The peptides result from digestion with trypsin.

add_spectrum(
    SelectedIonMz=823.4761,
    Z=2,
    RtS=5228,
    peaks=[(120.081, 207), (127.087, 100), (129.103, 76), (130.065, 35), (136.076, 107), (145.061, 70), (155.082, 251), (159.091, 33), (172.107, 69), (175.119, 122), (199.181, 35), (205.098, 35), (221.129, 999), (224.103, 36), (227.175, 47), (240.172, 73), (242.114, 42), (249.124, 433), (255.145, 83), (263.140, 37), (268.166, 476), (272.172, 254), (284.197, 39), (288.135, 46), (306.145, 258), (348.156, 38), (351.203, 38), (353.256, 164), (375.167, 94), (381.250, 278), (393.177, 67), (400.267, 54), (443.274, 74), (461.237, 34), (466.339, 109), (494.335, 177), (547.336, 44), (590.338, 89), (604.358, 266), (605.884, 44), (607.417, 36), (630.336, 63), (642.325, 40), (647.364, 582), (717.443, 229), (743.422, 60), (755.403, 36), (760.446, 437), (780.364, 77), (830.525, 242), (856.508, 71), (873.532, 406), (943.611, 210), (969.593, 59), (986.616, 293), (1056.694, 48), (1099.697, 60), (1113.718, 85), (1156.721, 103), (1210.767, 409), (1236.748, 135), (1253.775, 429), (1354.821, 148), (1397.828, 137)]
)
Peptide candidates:
#1 TFGSPGLLLLGFK(+43.01)PR (0.85)
Mods: carbamylation on K13 | Precursor error: +1.5 ppm | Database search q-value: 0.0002 | Source protein: DNA helicase (PTSG_00622, F2TX04) | Measured neutral mass: 1644.938 Da
Peaks accounted for: 120.08 imm(F), 127.09 int PG-CO, 145.06 int GS, 155.08 int PG, 175.12 y_1, 199.18 int LL-CO, 205.10 int FG, 221.13 a_2, 224.10 int GSP-H2O, 227.18 int LL, 242.11 int GSP, 249.12 b_2, 255.15 y_2-NH3, 268.17 int PGL, 272.17 y_2, 284.20 int GLL, 288.14 b_3-H2O, 306.15 b_3, 375.17 b_4-H2O, 381.25 int PGLL, 393.18 b_4, 443.27 y_3, 494.34 int PGLLL, 590.34 y_4, 607.42 int PGLLLL, 630.34 y_5-NH3, 642.33 b_7-H2O, 647.36 y_5, 743.42 y_6-NH3, 755.40 b_8-H2O, 760.45 y_6, 856.51 y_7-NH3, 873.53 y_7, 969.59 y_8-NH3, 986.62 y_8, 1099.70 y_9, 1156.72 y_10, 1236.75 y_11-NH3, 1253.78 y_11, 1397.83 y_13